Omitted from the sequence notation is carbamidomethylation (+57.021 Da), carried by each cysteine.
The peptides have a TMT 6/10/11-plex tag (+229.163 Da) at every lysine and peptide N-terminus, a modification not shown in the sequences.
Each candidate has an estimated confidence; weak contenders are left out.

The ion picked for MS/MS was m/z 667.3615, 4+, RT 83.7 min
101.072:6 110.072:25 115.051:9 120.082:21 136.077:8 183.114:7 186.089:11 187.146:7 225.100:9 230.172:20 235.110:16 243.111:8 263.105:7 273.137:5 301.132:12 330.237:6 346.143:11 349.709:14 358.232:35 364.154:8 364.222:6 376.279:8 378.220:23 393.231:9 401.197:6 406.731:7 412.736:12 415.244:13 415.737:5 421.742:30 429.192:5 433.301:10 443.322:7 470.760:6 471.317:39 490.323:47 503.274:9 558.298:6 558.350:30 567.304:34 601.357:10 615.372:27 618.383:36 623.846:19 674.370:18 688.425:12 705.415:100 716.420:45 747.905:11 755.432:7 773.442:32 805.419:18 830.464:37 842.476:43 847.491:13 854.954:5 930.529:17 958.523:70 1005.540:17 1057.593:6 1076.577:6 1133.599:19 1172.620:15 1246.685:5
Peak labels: y1 +K (376.279) | y2 +G (433.301) | y3 +G (490.323) | y4 +Q (618.383) | y5 +S (705.415) | y6 +H (842.476) | y6²⁺ (421.742) | y7 +Y (1005.540) | y7²⁺ (503.274) | y8 +A (1076.577) | y9 +G (1133.599) | y9²⁺ (567.304) | y10 +L (1246.685) | y10²⁺ (623.846) | y11²⁺ +T (674.370) | y12²⁺ +F (747.905) | y13²⁺ +D (805.419) | y14²⁺ +V (854.954) | b1 +Q (358.232) | b2 +I (471.317) | b3 +S (558.350) | b4 +G (615.372) | b5 +T (716.420) | b6 +G (773.442) | b7 +G (830.464) | b8 +Q (958.523) | b9 +V (1057.593) | b10 +D (1172.620) | y4-NH3 (601.357) | y6-H2O²⁺ (412.736) | y9-H2O²⁺ (558.298) | b6-H2O (755.432) | a1 (330.237) | a2 (443.322) | a5 (688.425) | a8 (930.529) | internal GG (115.051) | internal GQ (186.089) | internal HS (225.100) | internal AY (235.110) | internal GGQ (243.111) | internal DF (263.105) | internal YH-CO (273.137) | internal YH (301.132) | internal DFT-H2O (346.143) | internal DFT (364.154) | internal GAYH (429.192) | immonium Q (101.072) | immonium H (110.072) | immonium F (120.082) | immonium Y (136.077) | whole tag (230.172)
ID: QISGTGGQVDFTLGAYHSQGGK
Assignment confidence: very high, 99%
Modified residues: only the fixed ones
Formula: C111[13C]8H186N30[15N]2O37
Calculated monoisotopic mass: 2665.3866 Da
Precursor error: +11.4 ppm
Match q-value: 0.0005
Protein match: Probable butyrate:acetyl-CoA coenzyme A-transferase (Dhaf_2858, B8FXG2)
Taxon: Desulfitobacterium hafniense
Order not fixed by the main ion series: none

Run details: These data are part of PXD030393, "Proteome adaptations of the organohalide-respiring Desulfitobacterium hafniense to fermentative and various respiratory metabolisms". Organism: Desulfitobacterium hafniense DCB-2. Proteins were proteolysed with trypsin. Mass spectrometer Orbitrap Fusion Lumos, fragmentation HCD.